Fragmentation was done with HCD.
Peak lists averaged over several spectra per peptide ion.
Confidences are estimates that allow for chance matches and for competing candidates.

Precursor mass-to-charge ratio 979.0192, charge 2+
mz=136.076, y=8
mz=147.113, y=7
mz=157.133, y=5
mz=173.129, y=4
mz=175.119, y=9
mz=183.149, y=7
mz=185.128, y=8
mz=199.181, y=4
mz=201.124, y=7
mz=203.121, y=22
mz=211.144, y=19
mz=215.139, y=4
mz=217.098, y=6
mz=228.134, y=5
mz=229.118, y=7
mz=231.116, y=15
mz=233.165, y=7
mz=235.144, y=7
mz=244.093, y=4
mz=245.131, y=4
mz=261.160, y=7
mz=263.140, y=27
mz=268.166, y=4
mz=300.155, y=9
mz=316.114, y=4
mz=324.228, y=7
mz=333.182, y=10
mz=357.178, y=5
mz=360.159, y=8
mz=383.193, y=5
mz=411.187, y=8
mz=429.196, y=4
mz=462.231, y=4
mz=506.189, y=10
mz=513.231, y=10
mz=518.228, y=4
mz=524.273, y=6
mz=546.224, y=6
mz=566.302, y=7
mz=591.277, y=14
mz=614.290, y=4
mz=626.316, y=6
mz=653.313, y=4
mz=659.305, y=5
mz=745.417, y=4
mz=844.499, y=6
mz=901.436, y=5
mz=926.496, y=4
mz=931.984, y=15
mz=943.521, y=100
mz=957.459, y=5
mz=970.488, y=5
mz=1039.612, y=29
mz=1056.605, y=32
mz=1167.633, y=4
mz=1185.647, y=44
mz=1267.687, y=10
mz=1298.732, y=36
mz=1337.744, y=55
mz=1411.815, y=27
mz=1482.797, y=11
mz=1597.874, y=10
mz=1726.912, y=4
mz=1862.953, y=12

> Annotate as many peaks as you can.
175.119	y1
462.231	y4
745.417	y7
943.521	y9
1056.605	y10
1185.647	y11
1298.732	y12
1411.815	y13
1597.874	y15
1726.912	y16
231.116	b2
360.159	b3
546.224	b5
659.305	b6
901.436	b8
926.496	y9-NH3
1167.633	y11-H2O
203.121	a2
518.228	a5
157.133	int(AL-CO)
183.149	int(IP-CO)
185.128	int(AL)
201.124	int(VE-CO)
211.144	int(IP)
229.118	int(VE)
300.155	int(N[Deamidated]AL)
316.114	int(EN[Deamidated]A)
429.196	int(EN[Deamidated]AL)

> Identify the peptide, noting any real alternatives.
MVEN[Deamidated]ALLEIPTGLIEASR [0.99]

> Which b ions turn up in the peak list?
b2, b3, b5, b6 and b8.

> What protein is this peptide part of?
D-methionine transport system permease protein MetI (metI, P31547), residues 107 to 124.

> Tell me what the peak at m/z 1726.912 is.
For m/z 1726.912, the assignment is y16: the last 16 residues (ENALLEIPTGLIEASR), charge 1+.